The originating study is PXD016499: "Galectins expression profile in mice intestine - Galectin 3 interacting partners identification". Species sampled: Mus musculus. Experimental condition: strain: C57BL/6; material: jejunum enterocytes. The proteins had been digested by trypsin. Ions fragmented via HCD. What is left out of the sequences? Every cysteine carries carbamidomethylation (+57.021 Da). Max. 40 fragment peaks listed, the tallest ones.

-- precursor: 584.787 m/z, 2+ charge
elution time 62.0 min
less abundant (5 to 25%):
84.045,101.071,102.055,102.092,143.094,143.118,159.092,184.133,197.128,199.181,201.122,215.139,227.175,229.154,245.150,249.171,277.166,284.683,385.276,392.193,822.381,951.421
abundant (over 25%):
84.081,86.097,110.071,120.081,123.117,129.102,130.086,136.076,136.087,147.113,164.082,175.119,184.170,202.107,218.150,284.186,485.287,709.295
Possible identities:
* (+26.02)-HLDMADLEAK, strong, 85%
Modified residues: an acetaldehyde adduct on the N-terminus; Monoisotopic mass: 1167.5594 Da; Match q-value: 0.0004; From protein: 2-amino-3-ketobutyrate coenzyme A ligase, mitochondrial (Gcat, O88986); Location: 175-184; Species: Mus musculus; Observed mass: 1167.559 Da
Interpreted peaks:
y1 +K	147.113
y2 +A	218.150
b1 +(+26.02)-H	164.082
b2 +L	277.166
b3 +D	392.193
b6 +MAD	709.295
b7 +L	822.381
b8 +E	951.421
y1-H2O	129.102
y1-NH3	130.086
y2-NH3	201.122
a1	136.087
a2	249.171
immonium E-H2O	84.045
immonium K-NH3	84.081
immonium L/I	86.097
immonium E	102.055
immonium H	110.071